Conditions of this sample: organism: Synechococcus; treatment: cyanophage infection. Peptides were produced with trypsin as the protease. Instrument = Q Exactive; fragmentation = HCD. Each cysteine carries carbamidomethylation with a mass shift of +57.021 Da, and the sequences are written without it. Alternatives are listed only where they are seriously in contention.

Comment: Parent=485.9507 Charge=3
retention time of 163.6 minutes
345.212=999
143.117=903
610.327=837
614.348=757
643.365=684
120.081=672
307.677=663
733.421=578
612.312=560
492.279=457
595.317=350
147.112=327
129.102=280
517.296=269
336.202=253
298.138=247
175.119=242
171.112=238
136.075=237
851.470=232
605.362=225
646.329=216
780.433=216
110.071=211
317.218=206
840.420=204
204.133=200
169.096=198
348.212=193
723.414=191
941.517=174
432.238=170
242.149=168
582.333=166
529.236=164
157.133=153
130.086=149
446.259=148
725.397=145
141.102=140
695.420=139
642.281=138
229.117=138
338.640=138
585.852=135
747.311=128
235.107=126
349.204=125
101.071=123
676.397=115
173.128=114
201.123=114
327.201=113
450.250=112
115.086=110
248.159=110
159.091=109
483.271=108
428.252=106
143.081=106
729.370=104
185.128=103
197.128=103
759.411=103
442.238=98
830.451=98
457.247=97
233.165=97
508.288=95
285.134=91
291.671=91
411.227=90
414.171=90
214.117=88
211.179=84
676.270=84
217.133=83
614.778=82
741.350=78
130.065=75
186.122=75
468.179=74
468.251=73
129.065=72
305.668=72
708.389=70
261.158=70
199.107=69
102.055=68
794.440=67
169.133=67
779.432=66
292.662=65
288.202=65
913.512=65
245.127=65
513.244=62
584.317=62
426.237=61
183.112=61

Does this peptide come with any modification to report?
No, there is none to report.

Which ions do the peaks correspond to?
147.11 (y1 +K), 248.16 (y2 +T), 345.21 (y3 +P), 492.28 (y4 +F), 605.36 (y5 +L), 676.40 (y6 +A), 733.42 (y7 +G), 585.85 (y11²⁺), 643.37 (y12²⁺ +D), 171.11 (b2 +GI), 442.24 (b4 +DR), 610.33 (b6 +PA), 305.67 (b6²⁺), 723.41 (b7 +I), 780.43 (b8 +G), 851.47 (b9 +A), 426.24 (b9²⁺), 129.10 (y1-H2O), 130.09 (y1-NH3), 327.20 (y3-H2O), 143.12 (a2), 582.33 (a6), 695.42 (a7), 242.15 (int. AIG), 120.08 (F immonium)

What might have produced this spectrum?
GIDRPAIGALFPTK
Confidence: secure
Likely interfering peptide: VVHFEIDPAEIGK/3 at m/z 485.26, with 204.13 (y2), 317.22 (y3), 336.20 (b3), 446.26 (y4), 483.27 (b4), 517.30 (y5), 612.31 (b5), 614.35 (y6), 725.40 (b6), 729.37 (y7), 840.42 (b7)